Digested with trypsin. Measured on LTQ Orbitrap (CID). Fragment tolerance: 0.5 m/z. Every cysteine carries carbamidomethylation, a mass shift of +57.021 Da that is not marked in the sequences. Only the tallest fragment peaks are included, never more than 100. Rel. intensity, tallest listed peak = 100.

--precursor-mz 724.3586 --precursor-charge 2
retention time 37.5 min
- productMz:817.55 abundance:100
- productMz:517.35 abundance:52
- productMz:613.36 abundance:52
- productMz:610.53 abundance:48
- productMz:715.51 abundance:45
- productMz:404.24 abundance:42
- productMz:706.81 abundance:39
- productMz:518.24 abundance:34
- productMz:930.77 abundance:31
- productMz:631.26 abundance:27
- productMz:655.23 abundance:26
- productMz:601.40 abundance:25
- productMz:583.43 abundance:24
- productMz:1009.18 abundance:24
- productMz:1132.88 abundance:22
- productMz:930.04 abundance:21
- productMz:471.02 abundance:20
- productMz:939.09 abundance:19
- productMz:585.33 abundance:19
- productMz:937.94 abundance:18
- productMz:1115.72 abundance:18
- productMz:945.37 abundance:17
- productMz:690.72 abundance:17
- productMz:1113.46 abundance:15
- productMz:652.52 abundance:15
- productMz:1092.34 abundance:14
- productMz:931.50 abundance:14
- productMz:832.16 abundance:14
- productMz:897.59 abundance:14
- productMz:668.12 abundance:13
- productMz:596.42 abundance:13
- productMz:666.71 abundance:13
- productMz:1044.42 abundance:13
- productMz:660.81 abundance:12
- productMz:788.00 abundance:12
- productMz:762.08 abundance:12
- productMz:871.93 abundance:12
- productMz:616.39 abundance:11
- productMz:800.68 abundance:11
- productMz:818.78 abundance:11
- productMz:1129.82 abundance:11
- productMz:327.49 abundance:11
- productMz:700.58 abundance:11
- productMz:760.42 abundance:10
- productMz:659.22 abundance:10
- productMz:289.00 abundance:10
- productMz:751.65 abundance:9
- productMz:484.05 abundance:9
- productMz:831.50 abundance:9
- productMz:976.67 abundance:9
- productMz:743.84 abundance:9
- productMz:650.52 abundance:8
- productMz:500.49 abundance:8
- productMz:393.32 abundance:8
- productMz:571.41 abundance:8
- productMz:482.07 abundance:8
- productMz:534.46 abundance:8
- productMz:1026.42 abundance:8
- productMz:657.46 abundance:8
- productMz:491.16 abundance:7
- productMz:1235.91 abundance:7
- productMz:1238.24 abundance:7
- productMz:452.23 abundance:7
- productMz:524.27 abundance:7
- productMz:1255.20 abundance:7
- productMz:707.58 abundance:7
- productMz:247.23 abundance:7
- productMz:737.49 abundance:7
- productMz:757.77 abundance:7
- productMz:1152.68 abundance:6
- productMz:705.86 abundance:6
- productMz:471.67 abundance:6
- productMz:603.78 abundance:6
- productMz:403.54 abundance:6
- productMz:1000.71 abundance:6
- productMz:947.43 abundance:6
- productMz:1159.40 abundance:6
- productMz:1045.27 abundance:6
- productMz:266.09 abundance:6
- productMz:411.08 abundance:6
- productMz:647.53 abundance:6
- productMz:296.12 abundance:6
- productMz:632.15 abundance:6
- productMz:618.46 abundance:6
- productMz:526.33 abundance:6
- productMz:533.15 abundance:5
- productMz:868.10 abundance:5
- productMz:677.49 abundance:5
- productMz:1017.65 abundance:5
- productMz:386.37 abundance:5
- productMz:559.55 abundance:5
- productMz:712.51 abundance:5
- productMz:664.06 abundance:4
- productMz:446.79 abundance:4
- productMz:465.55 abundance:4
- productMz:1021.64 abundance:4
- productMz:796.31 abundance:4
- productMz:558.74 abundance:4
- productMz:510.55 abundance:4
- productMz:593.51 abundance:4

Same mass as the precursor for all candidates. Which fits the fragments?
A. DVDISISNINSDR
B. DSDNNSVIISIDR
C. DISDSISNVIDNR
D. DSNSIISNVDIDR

Option C, DISDSISNVIDNR. Matched b and y ions by option: 4 for A, 5 for B, 17 for C and 11 for D.

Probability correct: 0.99
Ion assignments:
* 289.00 = y_2
* 404.24 = y_3
* 517.35 = y_4
* 616.39 = y_5
* 817.55 = y_7
* 930.77 = y_8
* 1017.65 = y_9
* 610.53 = y_11 2+
* 631.26 = b_6
* 931.50 = b_9
* 1044.42 = b_10
* 386.37 = y_3-H2O
* 712.51 = y_6-H2O
* 613.36 = b_6-H2O
* 1026.42 = b_10-H2O
* 715.51 = precursor-H2O 2+
* 632.15 = b_6 M+1
* 1045.27 = b_10 M+1